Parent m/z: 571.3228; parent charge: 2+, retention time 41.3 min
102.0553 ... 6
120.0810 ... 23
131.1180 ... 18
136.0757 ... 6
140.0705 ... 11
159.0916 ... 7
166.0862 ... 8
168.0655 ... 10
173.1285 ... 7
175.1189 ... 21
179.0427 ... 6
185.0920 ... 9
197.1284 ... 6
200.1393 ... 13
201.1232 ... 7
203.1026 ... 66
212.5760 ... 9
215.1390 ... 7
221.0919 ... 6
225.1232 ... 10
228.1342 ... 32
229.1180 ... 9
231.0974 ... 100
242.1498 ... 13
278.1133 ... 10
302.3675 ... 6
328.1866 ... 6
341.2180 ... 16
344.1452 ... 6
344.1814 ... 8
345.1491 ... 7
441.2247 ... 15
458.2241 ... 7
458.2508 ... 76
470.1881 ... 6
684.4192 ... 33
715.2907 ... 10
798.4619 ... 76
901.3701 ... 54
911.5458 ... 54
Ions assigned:
y1: 175.1189
y3: 458.2508
y5: 684.4192
y6: 798.4619
y7: 911.5458
b2: 231.0974
b3: 344.1814
b4: 458.2241
y3-17: 441.2247
a2: 203.1026
internal IN-28: 200.1393
internal IN: 228.1342
internal INL: 341.2180
Imm-E: 102.0553
Imm-W: 159.0916
Top hit: TEINLLPWR
Reliability: 0.99
Close rivals: -
PTMs: none; Chemical formula: C53H84N14O14; Theoretical neutral mass: 1140.6291 Da; Matched intensity: 66%; Bonds covered: 5 of 8; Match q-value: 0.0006; Observed mass: 1140.631 Da

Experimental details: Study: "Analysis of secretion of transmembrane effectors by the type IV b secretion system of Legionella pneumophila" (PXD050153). Material from Legionella pneumophila was analysed. The study asks how transmembrane-domain effectors of Legionella pneumophila are secreted by the type IVb (Dot/Icm) secretion system. Bacterial crude membranes were separated on a sucrose density gradient into 12 fractions, and fractions were analysed by in-gel digestion and LC-MS/MS to profile effector localisation. Some inner membrane samples were urea-extracted before analysis. Protein cleavage by trypsin. Instrument: Q Exactive; fragmentation: HCD.